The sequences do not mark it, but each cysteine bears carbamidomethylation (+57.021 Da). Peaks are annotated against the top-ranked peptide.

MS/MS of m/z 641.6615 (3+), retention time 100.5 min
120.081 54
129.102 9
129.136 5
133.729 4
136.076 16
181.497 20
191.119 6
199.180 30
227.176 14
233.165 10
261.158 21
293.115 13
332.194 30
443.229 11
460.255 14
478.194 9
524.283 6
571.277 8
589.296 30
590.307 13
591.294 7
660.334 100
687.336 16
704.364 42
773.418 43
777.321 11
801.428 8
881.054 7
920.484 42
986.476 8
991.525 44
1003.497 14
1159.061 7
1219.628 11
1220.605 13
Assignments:
120.081	immonium F
129.102	y1-H2O
136.076	immonium Y
199.180	a2
227.176	b2
261.158	y3
293.115	int. YE
332.194	y4
443.229	y5-NH3
460.255	y5
478.194	int. YEAN
589.296	y6
660.334	y7
687.336	b6-NH3
704.364	b6
773.418	y8
920.484	y9
986.476	b9-NH3
991.525	y10
1003.497	b9
1219.628	y12
Sequence: LLYEANPMAFLAEQAGGK
How sure: 99%
Also possible: n/a
Mods: none
Chemical formula: C87H135N21O26S
Theoretical neutral mass: 1921.9608 Da
Error: +1.0 ppm
Matched intensity: 82%
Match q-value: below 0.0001
Taxon: Toxoplasma gondii
Observed mass: 1921.963 Da
Order not fixed by the main ion series: Y3-N6, P7-M8, G16-K18

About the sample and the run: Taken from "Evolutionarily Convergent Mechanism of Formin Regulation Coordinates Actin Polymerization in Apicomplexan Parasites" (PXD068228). Organism of origin: Toxoplasma gondii ME49. Conditions of this sample: strain: ME49; extract: in-gel tryptic digest. The digestion used trypsin. Source instrument: Orbitrap Eclipse.